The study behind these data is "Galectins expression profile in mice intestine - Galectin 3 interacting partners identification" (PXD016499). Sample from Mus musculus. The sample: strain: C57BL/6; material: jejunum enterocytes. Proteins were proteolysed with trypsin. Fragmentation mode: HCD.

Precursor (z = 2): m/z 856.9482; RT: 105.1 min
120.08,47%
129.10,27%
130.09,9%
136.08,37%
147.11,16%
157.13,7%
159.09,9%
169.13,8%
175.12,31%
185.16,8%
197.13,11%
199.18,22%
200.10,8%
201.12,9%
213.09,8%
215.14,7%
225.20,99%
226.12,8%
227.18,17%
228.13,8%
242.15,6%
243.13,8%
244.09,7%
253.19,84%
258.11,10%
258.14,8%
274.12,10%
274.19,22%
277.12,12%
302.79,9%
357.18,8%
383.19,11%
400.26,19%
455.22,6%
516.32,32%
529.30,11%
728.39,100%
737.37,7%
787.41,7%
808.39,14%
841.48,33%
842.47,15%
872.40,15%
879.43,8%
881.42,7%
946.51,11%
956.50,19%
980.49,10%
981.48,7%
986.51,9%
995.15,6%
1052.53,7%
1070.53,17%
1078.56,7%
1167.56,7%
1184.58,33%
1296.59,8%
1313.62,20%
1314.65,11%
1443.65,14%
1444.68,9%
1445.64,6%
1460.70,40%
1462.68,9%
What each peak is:
* 120.08 = imm(F)
* 175.12 = y1
* 213.09 = internal PD
* 215.14 = internal LE-CO
* 225.20 = a2
* 243.13 = internal LE
* 244.09 = internal EN
* 253.19 = b2
* 274.19 = y2
* 277.12 = internal FE
* 400.26 = b3
* 516.32 = y4
* 529.30 = b4
* 728.39 = y6
* 787.41 = y13++
* 841.48 = y7
* 872.40 = b7
* 956.50 = y8
* 1052.53 = y9-H2O
* 1070.53 = y9
* 1167.56 = y10-NH3
* 1184.58 = y10
* 1296.59 = y11-NH3
* 1313.62 = y11
* 1443.65 = y12-NH3
* 1460.70 = y12
Possible sequences:
1. (+26)-LLFENNDIPDLEVR (85%)
Mods: an acetaldehyde adduct on the N-terminus
Monoisotopic mass: 1711.8781 Da
Mass error: +2.2 ppm
Share of listed intensity explained: 63%
Cleavages seen: 11 of 13
Source protein: Antiviral innate immune response effector IFIT1 (Ifit1, Q64282)
Location: 25-38
Measured neutral mass: 1711.882 Da